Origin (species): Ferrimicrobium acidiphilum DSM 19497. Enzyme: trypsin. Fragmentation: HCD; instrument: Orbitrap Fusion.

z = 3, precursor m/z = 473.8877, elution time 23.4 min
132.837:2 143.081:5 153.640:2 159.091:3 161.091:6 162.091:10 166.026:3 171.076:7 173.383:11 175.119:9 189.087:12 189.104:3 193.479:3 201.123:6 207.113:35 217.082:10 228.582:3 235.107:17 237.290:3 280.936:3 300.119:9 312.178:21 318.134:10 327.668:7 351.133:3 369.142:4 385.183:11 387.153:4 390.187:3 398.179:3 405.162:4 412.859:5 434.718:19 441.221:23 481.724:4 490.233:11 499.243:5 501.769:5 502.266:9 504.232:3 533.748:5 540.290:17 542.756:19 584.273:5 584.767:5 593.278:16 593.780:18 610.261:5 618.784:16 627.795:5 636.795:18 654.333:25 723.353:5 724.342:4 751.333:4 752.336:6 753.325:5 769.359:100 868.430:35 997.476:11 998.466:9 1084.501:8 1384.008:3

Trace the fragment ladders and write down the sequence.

Taking the precursor at m/z 473.8877 with its charge of 3+, we get a neutral mass of 1418.641 Da.

Beginning at water plus a proton (19.018), read the y ions from the C-terminus:
y1 175.119: +156.101 = R
y2 312.178: +137.059 = H
y3 441.221: +129.043 = E
y4 540.290: +99.069 = V
y5 654.333: +114.043 = N
y6 769.359: +115.026 = perhaps D
y7 868.430: +99.071 = V
y8 997.476: +129.046 = E
y9 1084.501: +87.025 = S
Spacing between the final y ion and MH+: 335.15 = an unread stretch

Combined: [335.15]SEV[115.026]NVEHR. These steps give only the mass of each gap.

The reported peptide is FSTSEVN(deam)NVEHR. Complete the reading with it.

FST weighs 335.148, for the gap of 335.15.
N(deam) weighs 115.027, for the gap of 115.026.
Calculated mass 1418.643 Da; observed 1418.641 Da.

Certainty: almost certain, 99%
Peak identities:
  161.091 ST-CO internal
  171.076 ST-H2O internal
  175.119 y1
  189.087 ST internal
  207.113 a2
  217.082 SE internal
  235.107 b2
  312.178 y2
  327.668 y5²⁺
  385.183 y6²⁺
  405.162 STSE internal
  434.718 y7²⁺
  441.221 y3
  490.233 y8-H2O²⁺
  499.243 y8²⁺
  533.748 y9-H2O²⁺
  540.290 y4
  542.756 y9²⁺
  584.273 y10-H2O²⁺
  584.767 y10-NH3²⁺
  593.278 y10²⁺
  593.780 y10²⁺ isotope
  627.795 y11-H2O²⁺
  636.795 y11²⁺
  654.333 y5
  752.336 y6-NH3
  769.359 y6
  868.430 y7
  997.476 y8
  1084.501 y9